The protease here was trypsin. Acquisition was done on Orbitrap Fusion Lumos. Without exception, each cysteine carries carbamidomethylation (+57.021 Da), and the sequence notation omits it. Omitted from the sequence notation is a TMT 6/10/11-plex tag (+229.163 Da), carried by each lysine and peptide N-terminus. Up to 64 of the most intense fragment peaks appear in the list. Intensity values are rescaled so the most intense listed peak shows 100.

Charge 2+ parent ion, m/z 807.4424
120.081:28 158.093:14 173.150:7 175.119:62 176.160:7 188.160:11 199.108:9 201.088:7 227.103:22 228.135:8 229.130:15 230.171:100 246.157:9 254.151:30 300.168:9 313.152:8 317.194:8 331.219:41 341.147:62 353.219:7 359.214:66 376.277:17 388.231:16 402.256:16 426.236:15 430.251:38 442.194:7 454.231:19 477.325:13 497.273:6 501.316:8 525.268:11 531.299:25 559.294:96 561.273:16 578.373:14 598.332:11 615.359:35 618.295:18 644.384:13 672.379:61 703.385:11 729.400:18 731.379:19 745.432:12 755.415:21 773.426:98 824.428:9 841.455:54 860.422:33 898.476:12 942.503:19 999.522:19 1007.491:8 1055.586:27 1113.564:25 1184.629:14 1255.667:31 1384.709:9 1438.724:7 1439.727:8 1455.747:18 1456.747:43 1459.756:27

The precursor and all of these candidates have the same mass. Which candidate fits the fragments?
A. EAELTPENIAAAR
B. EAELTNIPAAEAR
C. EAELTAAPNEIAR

A = EAELTPENIAAAR.

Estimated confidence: almost certain, 99%
Ion assignments:
- 158.093: y(1)-NH3
- 175.119: y(1)
- 199.108: internal TP
- 201.088: internal AE
- 227.103: internal PE
- 228.135: internal NI
- 229.130: y(2)-NH3
- 230.171: whole tag
- 246.157: y(2)
- 300.168: y(3)-NH3
- 317.194: y(3)
- 331.219: a(1)
- 341.147: internal PEN
- 359.214: b(1)
- 388.231: y(4)
- 402.256: a(2)
- 430.251: b(2)
- 442.194: internal TPEN
- 454.231: internal PENI
- 501.316: y(5)
- 525.268: internal PENIA
- 531.299: a(3)
- 559.294: b(3)
- 598.332: y(6)-NH3
- 615.359: y(6)
- 644.384: a(4)
- 672.379: b(4)
- 745.432: a(5)
- 755.415: b(5)-H2O
- 773.426: b(5)
- 824.428: y(8)-NH3
- 841.455: y(8)
- 942.503: y(9)
- 999.522: b(7)
- 1055.586: y(10)
- 1113.564: b(8)
- 1184.629: y(11)
- 1255.667: y(12)